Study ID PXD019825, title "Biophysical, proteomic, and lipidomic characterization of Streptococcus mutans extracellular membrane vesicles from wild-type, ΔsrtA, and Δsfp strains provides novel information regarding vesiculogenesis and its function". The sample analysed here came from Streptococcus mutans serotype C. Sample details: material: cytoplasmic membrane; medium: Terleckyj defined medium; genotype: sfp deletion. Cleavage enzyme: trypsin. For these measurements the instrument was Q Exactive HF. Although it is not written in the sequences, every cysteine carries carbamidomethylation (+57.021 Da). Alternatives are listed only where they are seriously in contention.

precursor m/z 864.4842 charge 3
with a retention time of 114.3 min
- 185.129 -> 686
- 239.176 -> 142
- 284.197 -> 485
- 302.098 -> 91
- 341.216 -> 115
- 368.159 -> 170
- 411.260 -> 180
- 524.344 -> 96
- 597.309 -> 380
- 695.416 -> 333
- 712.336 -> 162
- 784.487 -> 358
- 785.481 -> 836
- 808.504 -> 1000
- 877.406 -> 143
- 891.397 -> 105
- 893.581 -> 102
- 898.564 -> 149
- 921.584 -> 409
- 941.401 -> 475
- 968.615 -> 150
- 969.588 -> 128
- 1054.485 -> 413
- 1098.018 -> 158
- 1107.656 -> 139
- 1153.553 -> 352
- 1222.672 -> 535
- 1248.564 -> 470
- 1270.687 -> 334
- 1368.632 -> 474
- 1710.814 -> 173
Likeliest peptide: TNRPLLIIADDVDGEALPTLVLN(deam)K 0.80; else another sequence or form 0.20
Peaks accounted for:
- 808.504: b7
- 785.481: y7
- 1222.672: b11
- 921.584: b8
- 1270.687: y12
- 695.416: b6
- 411.260: int PTLV
- 898.564: y8
- 1107.656: b10
- 969.588: y9
- 524.344: int PTLVL
- 302.098: int ADD